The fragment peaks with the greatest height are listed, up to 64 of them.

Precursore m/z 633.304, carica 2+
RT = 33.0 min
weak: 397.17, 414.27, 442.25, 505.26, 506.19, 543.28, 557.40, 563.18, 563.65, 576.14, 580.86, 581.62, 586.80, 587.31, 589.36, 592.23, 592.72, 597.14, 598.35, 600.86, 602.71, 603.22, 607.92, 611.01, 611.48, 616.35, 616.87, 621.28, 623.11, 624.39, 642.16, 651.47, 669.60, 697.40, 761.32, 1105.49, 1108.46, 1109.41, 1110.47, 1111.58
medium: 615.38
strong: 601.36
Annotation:
- 505.26: y4
- 761.32: b4
- 603.22: y5-NH3
- 624.39: parent-H2O++
- 506.19: y4 iso1
Candidate peptides:
#1 (+304.21)-HM(+15.99)GDSGWR - 90%
PTMs: a TMTpro tag on the N-terminus and oxidation on M2; Calculated monoisotopic mass: 1264.5943 Da; Explained intensity: 16%; Bond coverage: 1 of 7; Measured neutral mass: 1264.593 Da

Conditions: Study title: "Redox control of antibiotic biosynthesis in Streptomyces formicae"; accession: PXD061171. The sample comes from Streptomyces formicae. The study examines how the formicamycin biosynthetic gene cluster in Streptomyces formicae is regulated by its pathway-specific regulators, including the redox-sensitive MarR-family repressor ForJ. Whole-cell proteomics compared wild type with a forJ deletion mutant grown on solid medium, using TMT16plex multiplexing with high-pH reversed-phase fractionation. The proteins were cleaved with trypsin. Instrument = Orbitrap Eclipse; fragmentation = CID. Low-resolution MS/MS; allow 0.5 m/z on fragment masses.